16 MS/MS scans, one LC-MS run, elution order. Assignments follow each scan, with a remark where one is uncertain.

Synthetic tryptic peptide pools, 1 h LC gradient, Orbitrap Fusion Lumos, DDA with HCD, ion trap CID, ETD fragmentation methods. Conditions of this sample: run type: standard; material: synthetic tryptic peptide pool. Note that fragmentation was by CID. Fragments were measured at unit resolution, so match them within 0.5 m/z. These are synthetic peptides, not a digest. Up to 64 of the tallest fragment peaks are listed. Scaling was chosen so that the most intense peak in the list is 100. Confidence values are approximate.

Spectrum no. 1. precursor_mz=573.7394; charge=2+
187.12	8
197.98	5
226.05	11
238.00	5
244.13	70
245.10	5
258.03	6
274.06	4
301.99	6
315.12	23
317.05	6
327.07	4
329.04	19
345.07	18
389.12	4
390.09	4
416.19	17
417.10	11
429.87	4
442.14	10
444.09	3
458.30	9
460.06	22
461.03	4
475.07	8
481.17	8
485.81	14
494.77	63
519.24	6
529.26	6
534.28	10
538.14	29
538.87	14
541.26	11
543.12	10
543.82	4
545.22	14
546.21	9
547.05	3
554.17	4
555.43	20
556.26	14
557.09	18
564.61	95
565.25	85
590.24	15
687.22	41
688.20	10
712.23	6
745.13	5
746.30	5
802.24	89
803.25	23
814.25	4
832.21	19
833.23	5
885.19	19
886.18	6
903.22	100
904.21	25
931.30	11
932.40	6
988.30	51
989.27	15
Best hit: ASGEDDPC(+57.02)APK
Estimated confidence: 0.99
Modified residues: carbamidomethylation on C8 | Formula: C45H71N13O20S
Peaks accounted for: 197.98 is b3-H2O; 226.05 is y2-H2O; 244.13 is y2; 315.12 is y3; 317.05 is a4; 327.07 is b4-H2O; 345.07 is b4; 442.14 is b5-H2O; 460.06 is b5; 461.03 is b5 13C; 475.07 is y4; 485.81 is y9-H2O++; 494.77 is y9++; 538.14 is y10++; 554.17 is y5-H2O; 557.09 is b6-H2O; 564.61 is p-H2O++; 687.22 is y6; 688.20 is y6 13C; 802.24 is y7; 803.25 is y7 13C; 814.25 is b8-H2O; 832.21 is b8; 833.23 is b8 13C; 885.19 is b9-H2O; 886.18 is b9-H2O 13C; 903.22 is b9; 904.21 is b9 13C; 931.30 is y8; 932.40 is y8 13C; 988.30 is y9; 989.27 is y9 13C

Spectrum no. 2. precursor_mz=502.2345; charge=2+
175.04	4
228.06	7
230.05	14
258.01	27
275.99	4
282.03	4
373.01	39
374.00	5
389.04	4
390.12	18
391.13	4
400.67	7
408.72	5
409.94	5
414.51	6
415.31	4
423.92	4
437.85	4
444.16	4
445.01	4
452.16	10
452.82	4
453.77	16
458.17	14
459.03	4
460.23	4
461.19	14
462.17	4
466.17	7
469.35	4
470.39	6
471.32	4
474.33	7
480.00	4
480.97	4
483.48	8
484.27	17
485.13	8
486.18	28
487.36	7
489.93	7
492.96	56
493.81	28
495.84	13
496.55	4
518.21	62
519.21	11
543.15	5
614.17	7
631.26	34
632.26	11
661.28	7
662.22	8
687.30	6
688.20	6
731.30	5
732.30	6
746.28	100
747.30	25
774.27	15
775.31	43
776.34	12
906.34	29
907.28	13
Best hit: PC(+57.02)DLGASQR
Estimated confidence: 0.99
Modified residues: carbamidomethylation on C2 | Formula: C39H66N14O15S
Peaks accounted for: 175.04 is y1; 230.05 is a2; 258.01 is b2; 373.01 is b3; 374.00 is b3 13C; 390.12 is y3; 391.13 is y3 13C; 444.16 is y4-NH3; 453.77 is y8++; 458.17 is a4; 461.19 is y4; 462.17 is y4 13C; 486.18 is b4; 487.36 is b4 13C; 492.96 is p-H2O++; 518.21 is y5; 519.21 is y5 13C; 543.15 is b5; 614.17 is b6; 631.26 is y6; 632.26 is y6 13C; 746.28 is y7; 747.30 is y7 13C; 906.34 is y8; 907.28 is y8 13C

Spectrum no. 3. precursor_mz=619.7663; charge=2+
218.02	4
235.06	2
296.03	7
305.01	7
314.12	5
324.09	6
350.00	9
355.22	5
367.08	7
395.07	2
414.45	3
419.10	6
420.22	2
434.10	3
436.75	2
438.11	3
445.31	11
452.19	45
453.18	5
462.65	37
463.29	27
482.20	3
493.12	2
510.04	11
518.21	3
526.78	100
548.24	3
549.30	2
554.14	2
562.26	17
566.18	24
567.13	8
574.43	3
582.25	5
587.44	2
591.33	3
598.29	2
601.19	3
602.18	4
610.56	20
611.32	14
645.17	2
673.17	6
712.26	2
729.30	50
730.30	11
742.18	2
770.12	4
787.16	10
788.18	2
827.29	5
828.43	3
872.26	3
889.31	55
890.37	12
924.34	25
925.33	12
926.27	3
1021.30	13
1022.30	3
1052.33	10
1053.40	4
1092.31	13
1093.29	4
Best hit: DAYC(+57.02)YNPHAK
Estimated confidence: 0.99
Modified residues: carbamidomethylation on C4 | Formula: C54H75N15O17S
Peaks accounted for: 218.02 is y2; 350.00 is b3; 355.22 is y3; 434.10 is y4-H2O; 445.31 is y7++; 452.19 is y4; 453.18 is y4 13C; 482.20 is a4; 510.04 is b4; 526.78 is y8++; 548.24 is y5-H2O; 562.26 is y9++; 566.18 is y5; 567.13 is y5 13C; 610.56 is p-H2O++; 645.17 is a5; 673.17 is b5; 712.26 is y6-NH3; 729.30 is y6; 730.30 is y6 13C; 770.12 is b6-NH3; 787.16 is b6; 788.18 is b6 13C; 872.26 is y7-NH3; 889.31 is y7; 890.37 is y7 13C; 1021.30 is b8; 1022.30 is b8 13C; 1052.33 is y8; 1053.40 is y8 13C; 1092.31 is b9; 1093.29 is b9 13C

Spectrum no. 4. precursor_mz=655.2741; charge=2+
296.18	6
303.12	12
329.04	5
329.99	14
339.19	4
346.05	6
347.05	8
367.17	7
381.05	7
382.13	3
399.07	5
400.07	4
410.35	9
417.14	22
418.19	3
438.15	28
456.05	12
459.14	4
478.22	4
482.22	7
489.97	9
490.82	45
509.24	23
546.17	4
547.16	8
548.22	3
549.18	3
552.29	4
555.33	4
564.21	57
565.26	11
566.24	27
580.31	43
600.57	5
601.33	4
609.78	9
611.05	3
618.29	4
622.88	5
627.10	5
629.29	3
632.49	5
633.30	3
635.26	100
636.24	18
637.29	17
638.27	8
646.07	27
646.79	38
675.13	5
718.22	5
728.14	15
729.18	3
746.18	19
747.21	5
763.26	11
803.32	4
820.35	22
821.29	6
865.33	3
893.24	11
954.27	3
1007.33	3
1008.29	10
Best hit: C(+39.99)GEC(+57.02)GKAFNQR
Estimated confidence: 0.75
Runners-up: other, 0.25
Peaks accounted for: 303.12 is y2; 329.99 is b3; 399.07 is y3-H2O; 417.14 is y3; 418.19 is y3 13C; 489.97 is b4; 490.82 is y8++; 547.16 is y4-NH3 or b5; 555.33 is y9++; 564.21 is y4; 565.26 is y4 13C; 618.29 is y5-NH3; 635.26 is y5; 636.24 is y5 13C; 646.07 is p-H2O++; 675.13 is b6; 718.22 is a7; 728.14 is b7-H2O; 746.18 is b7; 747.21 is b7 13C; 763.26 is y6; 803.32 is y7-NH3; 820.35 is y7; 821.29 is y7 13C; 893.24 is b8; 1007.33 is b9

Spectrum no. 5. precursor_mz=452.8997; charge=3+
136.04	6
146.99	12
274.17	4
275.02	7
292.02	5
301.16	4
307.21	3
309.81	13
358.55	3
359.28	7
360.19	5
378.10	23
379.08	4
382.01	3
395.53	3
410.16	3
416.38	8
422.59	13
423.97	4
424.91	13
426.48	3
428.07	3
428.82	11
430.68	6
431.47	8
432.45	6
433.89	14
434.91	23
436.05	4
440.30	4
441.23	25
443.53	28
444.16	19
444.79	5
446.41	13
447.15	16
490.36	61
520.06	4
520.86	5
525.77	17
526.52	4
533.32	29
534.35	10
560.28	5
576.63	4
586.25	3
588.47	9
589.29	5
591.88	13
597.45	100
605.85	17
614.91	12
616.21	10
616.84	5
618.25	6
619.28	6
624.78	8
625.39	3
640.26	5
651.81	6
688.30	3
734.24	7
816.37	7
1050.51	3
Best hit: (+26.02)-HQVRVAFDAC(+57.02)K
Estimated confidence: 0.85
Runners-up: other, 0.15
Modified residues: an acetaldehyde adduct on the N-terminus and carbamidomethylation on C10
Peaks accounted for: 136.04 is a1; 146.99 is y1; 292.02 is b2; 307.21 is y2; 359.28 is b6++; 378.10 is y3; 379.08 is y3 13C; 447.15 is p-H2O+++; 490.36 is b8++; 525.77 is b9++; 533.32 is y9++; 588.47 is y10-H2O++; 597.45 is y10++; 605.85 is b10++; 640.26 is y5; 1050.51 is b9

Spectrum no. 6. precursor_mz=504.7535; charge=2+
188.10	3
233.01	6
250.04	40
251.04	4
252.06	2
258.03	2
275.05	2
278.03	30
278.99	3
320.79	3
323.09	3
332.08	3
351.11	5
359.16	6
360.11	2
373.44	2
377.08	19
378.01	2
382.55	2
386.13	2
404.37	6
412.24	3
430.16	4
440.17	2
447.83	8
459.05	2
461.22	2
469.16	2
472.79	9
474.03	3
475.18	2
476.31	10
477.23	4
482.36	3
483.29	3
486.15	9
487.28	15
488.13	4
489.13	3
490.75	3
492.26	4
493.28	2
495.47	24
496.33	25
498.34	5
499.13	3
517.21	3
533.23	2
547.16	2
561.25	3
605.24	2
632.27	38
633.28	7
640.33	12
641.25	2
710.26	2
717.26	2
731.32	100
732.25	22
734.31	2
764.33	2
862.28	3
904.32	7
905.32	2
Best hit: NYVDLEQK
Estimated confidence: 0.99
Modified residues: none | Formula: C44H69N11O16
Peaks accounted for: 250.04 is a2; 275.05 is y2; 278.03 is b2; 359.16 is b3-H2O; 377.08 is b3; 378.01 is b3 13C; 386.13 is y3-H2O; 447.83 is y7++; 492.26 is b4; 495.47 is p-H2O++; 517.21 is y4; 605.24 is b5; 632.27 is y5; 633.28 is y5 13C; 717.26 is b6-NH3; 731.32 is y6; 732.25 is y6 13C; 734.31 is b6; 862.28 is b7

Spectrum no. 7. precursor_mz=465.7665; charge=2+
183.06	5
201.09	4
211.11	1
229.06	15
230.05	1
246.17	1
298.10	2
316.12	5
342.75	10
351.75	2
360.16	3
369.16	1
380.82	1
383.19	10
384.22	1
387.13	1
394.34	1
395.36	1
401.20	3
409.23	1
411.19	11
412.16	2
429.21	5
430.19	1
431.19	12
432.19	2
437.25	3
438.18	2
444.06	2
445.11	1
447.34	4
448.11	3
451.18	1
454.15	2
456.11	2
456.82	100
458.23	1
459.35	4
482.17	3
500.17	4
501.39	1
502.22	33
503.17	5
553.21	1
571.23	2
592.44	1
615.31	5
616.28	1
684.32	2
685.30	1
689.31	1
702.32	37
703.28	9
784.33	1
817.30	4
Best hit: LDSLAANVK
Estimated confidence: 0.99
Modified residues: none | Formula: C40H71N11O14
Peaks accounted for: 201.09 is a2; 229.06 is b2; 316.12 is b3; 342.75 is y7-H2O++; 351.75 is y7++; 360.16 is y3; 401.20 is a4; 411.19 is b4-H2O; 412.16 is b4-H2O 13C; 429.21 is b4; 430.19 is b4 13C; 431.19 is y4; 432.19 is y4 13C; 456.82 is p-H2O++; 482.17 is b5-H2O; 500.17 is b5; 502.22 is y5; 503.17 is y5 13C; 615.31 is y6; 616.28 is y6 13C; 684.32 is y7-H2O; 702.32 is y7; 703.28 is y7 13C; 817.30 is y8

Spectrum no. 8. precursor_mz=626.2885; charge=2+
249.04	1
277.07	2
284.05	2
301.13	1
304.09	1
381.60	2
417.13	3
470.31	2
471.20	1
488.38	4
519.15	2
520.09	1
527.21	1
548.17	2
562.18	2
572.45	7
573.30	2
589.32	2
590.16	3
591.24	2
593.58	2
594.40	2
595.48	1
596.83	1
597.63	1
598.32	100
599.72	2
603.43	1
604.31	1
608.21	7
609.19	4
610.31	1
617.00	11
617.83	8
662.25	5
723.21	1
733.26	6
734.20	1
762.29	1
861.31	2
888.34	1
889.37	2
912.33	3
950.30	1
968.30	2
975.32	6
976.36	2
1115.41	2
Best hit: FENQANMLER
Estimated confidence: 0.90
Modified residues: none | Formula: C52H82N16O18S
Peaks accounted for: 417.13 is y3; 488.38 is y8++; 590.16 is b5; 617.00 is p-H2O++; 662.25 is y5; 733.26 is y6; 734.20 is y6 13C; 861.31 is y7; 975.32 is y8; 976.36 is y8 13C

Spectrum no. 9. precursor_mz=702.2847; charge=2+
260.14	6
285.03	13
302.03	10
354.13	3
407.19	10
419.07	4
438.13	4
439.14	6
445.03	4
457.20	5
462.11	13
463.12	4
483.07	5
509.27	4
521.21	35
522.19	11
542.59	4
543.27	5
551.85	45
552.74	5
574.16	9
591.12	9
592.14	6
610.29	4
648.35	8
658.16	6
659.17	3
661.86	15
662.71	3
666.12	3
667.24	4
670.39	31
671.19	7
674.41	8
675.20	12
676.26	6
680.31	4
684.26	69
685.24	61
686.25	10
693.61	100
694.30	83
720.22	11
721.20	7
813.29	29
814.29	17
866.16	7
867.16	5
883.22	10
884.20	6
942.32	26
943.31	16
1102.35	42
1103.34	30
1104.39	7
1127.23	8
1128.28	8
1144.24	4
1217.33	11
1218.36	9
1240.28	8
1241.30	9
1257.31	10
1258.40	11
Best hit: WDC(+57.02)EEYNM(+15.99)IK
Estimated confidence: 0.99
Modified residues: carbamidomethylation on C3 and oxidation on M8 | Formula: C60H86N14O21S2
Peaks accounted for: 260.14 is y2; 285.03 is b2-NH3; 302.03 is b2; 407.19 is y3; 445.03 is b3-NH3; 462.11 is b3; 463.12 is b3 13C; 521.21 is y4; 522.19 is y4 13C; 551.85 is y8++; 591.12 is b4; 667.24 is y5-NH3; 684.26 is y5; 693.61 is p-H2O++; 720.22 is b5; 813.29 is y6; 814.29 is y6 13C; 866.16 is b6-NH3; 867.16 is b6-NH3 13C; 883.22 is b6; 884.20 is b6 13C; 942.32 is y7; 943.31 is y7 13C; 1102.35 is y8; 1103.34 is y8 13C; 1127.23 is b8-NH3; 1144.24 is b8; 1217.33 is y9; 1218.36 is y9 13C; 1240.28 is b9-NH3; 1257.31 is b9

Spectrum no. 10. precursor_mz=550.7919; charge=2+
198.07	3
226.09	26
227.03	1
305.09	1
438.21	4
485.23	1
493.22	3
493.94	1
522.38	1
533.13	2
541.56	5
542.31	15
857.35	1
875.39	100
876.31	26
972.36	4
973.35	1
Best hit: PQPC(+57.02)SLLGTK
Estimated confidence: 0.60
Runners-up: other, 0.40
Peaks accounted for: 198.07 is a2; 226.09 is b2; 438.21 is y8++; 493.22 is y9-H2O++; 541.56 is p-H2O++; 857.35 is y8-H2O; 875.39 is y8; 876.31 is y8 13C

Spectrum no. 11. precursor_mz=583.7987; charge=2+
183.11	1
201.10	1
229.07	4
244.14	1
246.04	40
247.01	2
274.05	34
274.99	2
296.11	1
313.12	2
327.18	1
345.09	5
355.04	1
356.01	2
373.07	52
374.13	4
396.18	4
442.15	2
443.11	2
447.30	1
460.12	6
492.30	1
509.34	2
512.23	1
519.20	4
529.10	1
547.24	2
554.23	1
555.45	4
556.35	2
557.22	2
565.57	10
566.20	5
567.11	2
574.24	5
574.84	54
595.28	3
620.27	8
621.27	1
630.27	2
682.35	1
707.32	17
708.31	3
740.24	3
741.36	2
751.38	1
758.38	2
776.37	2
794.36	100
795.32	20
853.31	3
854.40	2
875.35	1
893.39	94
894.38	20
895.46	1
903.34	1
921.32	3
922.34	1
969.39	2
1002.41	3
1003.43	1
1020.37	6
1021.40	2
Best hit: C(+57.02)LVSSTC(+57.02)IVK
Estimated confidence: 0.99
Modified residues: carbamidomethylation on C1 and carbamidomethylation on C7 | Formula: C48H87N13O16S2
Peaks accounted for: 229.07 is y2-NH3; 246.04 is a2 or y2; 274.05 is b2; 345.09 is a3; 373.07 is b3; 374.13 is b3 13C; 442.15 is b4-H2O; 460.12 is b4; 519.20 is y4; 574.84 is p-H2O++; 620.27 is y5; 621.27 is y5 13C; 707.32 is y6; 708.31 is y6 13C; 776.37 is y7-H2O; 794.36 is y7; 795.32 is y7 13C; 893.39 is y8; 894.38 is y8 13C; 921.32 is b8; 922.34 is b8 13C; 1002.41 is b9-H2O; 1003.43 is b9-H2O 13C; 1020.37 is b9; 1021.40 is b9 13C

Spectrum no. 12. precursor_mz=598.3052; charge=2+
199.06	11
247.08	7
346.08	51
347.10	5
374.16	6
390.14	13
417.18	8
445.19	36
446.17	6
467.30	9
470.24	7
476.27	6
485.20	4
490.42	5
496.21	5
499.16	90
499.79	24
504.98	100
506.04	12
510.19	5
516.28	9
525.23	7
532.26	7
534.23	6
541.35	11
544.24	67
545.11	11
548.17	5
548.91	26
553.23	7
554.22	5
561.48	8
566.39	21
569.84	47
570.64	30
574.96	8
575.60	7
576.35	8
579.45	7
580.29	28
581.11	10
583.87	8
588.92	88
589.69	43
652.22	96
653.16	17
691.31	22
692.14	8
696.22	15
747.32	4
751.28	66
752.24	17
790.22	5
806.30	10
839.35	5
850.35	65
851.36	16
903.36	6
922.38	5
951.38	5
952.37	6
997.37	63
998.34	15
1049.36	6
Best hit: VVM(+15.99)VVFDNEK
Estimated confidence: 0.99
Modified residues: oxidation on M3 | Formula: C53H86N12O17S
Peaks accounted for: 199.06 is b2; 346.08 is b3; 390.14 is y3; 417.18 is a4; 445.19 is b4; 446.17 is b4 13C; 499.16 is y8++; 504.98 is y4; 506.04 is y4 13C; 516.28 is a5; 544.24 is b5; 545.11 is b5 13C; 548.91 is y9++; 588.92 is p-H2O++; 652.22 is y5; 653.16 is y5 13C; 691.31 is b6; 692.14 is b6 13C; 751.28 is y6; 752.24 is y6 13C; 806.30 is b7; 850.35 is y7; 851.36 is y7 13C; 903.36 is b8-NH3; 997.37 is y8; 998.34 is y8 13C; 1049.36 is b9

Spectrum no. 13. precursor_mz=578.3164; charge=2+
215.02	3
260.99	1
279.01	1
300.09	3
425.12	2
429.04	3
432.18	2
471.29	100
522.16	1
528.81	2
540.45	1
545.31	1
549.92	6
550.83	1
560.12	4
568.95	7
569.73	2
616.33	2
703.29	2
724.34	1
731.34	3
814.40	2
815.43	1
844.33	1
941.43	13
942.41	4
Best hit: VDPIDALDVAK
Estimated confidence: 0.99
Modified residues: none | Formula: C51H86N12O18
Peaks accounted for: 215.02 is b2; 300.09 is y3-NH3; 432.18 is y4; 471.29 is y9++; 522.16 is b5-H2O; 724.34 is b7; 731.34 is y7; 941.43 is y9; 942.41 is y9 13C

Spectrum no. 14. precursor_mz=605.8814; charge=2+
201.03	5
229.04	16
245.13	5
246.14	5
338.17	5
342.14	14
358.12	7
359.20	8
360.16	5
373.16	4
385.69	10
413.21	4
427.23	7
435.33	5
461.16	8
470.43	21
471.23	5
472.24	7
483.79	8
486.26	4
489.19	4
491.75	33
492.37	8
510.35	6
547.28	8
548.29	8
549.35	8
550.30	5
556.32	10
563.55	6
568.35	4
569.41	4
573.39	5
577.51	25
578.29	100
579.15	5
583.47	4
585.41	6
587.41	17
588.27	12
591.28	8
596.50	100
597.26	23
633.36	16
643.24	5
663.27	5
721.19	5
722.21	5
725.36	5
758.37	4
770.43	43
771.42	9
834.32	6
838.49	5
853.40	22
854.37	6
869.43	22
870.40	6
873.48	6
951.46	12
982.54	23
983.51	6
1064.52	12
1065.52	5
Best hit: VELVHFLLLK
Estimated confidence: 0.99
Modified residues: none | Formula: C60H99N13O13
Peaks accounted for: 201.03 is a2; 229.04 is b2; 342.14 is b3; 373.16 is y3; 385.69 is y6++; 413.21 is a4; 435.33 is y7++; 486.26 is y4; 491.75 is y8++; 556.32 is y9++; 578.29 is b5; 579.15 is b5 13C; 596.50 is p-H2O++; 633.36 is y5; 725.36 is b6; 770.43 is y6; 771.42 is y6 13C; 838.49 is b7; 869.43 is y7; 870.40 is y7 13C; 951.46 is b8; 982.54 is y8; 983.51 is y8 13C; 1064.52 is b9; 1065.52 is b9 13C

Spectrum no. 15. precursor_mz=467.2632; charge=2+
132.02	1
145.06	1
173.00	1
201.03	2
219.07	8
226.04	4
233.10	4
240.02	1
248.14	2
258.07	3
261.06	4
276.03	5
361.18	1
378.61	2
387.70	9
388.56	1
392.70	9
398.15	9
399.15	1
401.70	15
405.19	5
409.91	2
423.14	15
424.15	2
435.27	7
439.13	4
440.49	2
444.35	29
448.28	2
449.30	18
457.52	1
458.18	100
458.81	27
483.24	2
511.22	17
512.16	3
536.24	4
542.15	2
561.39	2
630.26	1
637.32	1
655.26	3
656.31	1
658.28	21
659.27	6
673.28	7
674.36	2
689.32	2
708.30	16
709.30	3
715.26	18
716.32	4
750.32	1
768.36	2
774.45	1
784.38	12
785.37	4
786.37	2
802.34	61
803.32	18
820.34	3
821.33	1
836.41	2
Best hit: FLHIFGSL
Estimated confidence: 0.99
Modified residues: none | Formula: C47H68N10O10
Peaks accounted for: 132.02 is y1; 201.03 is y2-H2O; 219.07 is y2; 233.10 is a2; 258.07 is y3-H2O; 261.06 is b2; 276.03 is y3; 398.15 is b3; 399.15 is b3 13C; 401.70 is b7++; 405.19 is y4-H2O; 423.14 is y4; 424.15 is y4 13C; 458.18 is p-H2O++; 511.22 is b4; 512.16 is b4 13C; 536.24 is y5; 655.26 is y6-H2O; 656.31 is y6-H2O 13C; 658.28 is b5; 659.27 is b5 13C; 673.28 is y6; 674.36 is y6 13C; 715.26 is b6; 716.32 is b6 13C; 768.36 is y7-H2O; 784.38 is b7-H2O; 802.34 is b7; 803.32 is b7 13C

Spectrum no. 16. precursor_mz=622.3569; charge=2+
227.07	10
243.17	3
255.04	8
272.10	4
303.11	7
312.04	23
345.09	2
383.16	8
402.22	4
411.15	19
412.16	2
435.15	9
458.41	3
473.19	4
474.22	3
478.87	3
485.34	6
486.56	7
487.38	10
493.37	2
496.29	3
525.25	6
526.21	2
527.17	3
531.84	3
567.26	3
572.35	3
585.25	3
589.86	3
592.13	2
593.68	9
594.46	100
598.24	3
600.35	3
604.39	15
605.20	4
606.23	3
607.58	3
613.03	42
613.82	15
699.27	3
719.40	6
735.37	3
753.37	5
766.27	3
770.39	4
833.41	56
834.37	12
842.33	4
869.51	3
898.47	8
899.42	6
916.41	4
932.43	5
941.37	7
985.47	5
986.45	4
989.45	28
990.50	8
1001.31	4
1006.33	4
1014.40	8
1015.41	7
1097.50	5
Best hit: (+26.02)-DLGVNVFAVGVK
Estimated confidence: 0.85
Runners-up: other, 0.15
Modified residues: an acetaldehyde adduct on the N-terminus
Peaks accounted for: 227.07 is a2; 255.04 is b2; 303.11 is y3; 312.04 is b3; 383.16 is a4; 402.22 is y4; 411.15 is b4; 412.16 is b4 13C; 473.19 is y5; 525.25 is b5; 526.21 is b5 13C; 613.03 is p-H2O++; 719.40 is y7; 753.37 is b7-H2O; 833.41 is y8; 834.37 is y8 13C; 842.33 is b8; 932.43 is y9; 941.37 is b9; 989.45 is y10; 990.50 is y10 13C; 1097.50 is b11